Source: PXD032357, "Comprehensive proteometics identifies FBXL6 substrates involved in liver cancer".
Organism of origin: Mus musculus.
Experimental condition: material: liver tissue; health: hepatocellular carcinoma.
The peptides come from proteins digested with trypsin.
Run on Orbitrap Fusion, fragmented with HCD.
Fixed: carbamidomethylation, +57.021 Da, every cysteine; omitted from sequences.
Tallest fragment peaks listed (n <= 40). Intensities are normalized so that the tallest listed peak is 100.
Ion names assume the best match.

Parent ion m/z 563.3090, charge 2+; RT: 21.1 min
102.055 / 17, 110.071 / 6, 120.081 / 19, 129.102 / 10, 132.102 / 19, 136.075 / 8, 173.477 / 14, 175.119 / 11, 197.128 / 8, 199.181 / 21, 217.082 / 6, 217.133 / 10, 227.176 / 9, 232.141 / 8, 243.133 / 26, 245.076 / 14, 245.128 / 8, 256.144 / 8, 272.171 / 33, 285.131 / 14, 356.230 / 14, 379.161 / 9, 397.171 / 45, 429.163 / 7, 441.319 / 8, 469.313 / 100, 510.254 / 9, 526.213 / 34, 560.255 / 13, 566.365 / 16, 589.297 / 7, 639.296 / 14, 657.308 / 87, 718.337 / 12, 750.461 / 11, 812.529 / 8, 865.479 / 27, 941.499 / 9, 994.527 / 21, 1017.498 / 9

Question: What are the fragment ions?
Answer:
469.313	b3
657.308	y6
397.171	PPSD internal
526.213	PPSDE internal
865.479	b7
243.133	y2-H2O
199.181	LL-CO internal
994.527	b8
132.102	y1
102.055	E immonium
566.365	b4
245.076	DE internal
356.230	b2
639.296	y6-H2O
560.255	y5
227.176	LL internal
441.319	a3
429.163	PSDE internal
217.082	DE-CO internal

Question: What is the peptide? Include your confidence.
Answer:
#1 K[+114.0429]LLPPSDEL, confident, 99%

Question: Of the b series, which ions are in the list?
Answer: b2, b3, b4, b7 and b8.

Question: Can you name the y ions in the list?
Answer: y1, y5 and y6.

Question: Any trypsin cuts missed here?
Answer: No site was missed.